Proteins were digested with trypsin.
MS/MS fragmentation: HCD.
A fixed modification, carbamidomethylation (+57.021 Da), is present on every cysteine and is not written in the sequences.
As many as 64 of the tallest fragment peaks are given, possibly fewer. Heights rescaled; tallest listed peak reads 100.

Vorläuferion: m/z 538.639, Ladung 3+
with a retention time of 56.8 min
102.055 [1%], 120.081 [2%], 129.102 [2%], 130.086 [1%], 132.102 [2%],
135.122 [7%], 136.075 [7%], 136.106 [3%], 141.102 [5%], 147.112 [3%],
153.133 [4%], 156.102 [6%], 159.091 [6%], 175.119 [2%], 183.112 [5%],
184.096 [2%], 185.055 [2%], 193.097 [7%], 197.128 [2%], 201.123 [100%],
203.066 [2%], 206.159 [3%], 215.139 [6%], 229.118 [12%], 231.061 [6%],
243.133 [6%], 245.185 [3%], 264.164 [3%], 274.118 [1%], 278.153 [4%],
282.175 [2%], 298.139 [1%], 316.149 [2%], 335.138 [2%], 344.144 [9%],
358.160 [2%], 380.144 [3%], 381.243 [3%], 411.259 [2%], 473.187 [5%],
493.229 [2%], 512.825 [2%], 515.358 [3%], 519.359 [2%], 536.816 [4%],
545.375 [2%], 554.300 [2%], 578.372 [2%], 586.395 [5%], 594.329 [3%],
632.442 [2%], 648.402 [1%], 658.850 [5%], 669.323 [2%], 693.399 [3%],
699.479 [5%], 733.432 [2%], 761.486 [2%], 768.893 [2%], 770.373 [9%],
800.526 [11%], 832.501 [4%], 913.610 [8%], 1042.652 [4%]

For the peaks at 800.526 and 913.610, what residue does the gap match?
A difference of 113.084 is observed; it matches leucine or isoleucine (L/I), residue mass 113.084.

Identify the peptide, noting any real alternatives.
DIDDLELTLAK[Label:13C(6)]VEK[Label:13C(6)]
Assignment confidence: secure

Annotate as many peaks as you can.
102.055: imm. E; 135.122: y1-H2O; 136.106: y1-NH3; 153.133: y1; 197.128: internal LT-H2O; 201.123: a2; 203.066: internal DD-CO; 206.159: internal AK[Label:13C(6)]; 215.139: internal LT; 229.118: b2; 231.061: internal DD; 243.133: internal LE; 264.164: y2-H2O; 282.175: y2; 316.149: a3; 344.144: b3; 358.160: internal DLE; 381.243: y3; 473.187: internal DDLE; 512.825: y9-H2O++; 515.358: y4; 578.372: y10++; 586.395: y5; 693.399: y12++; 699.479: y6; 800.526: y7; 913.610: y8; 1042.652: y9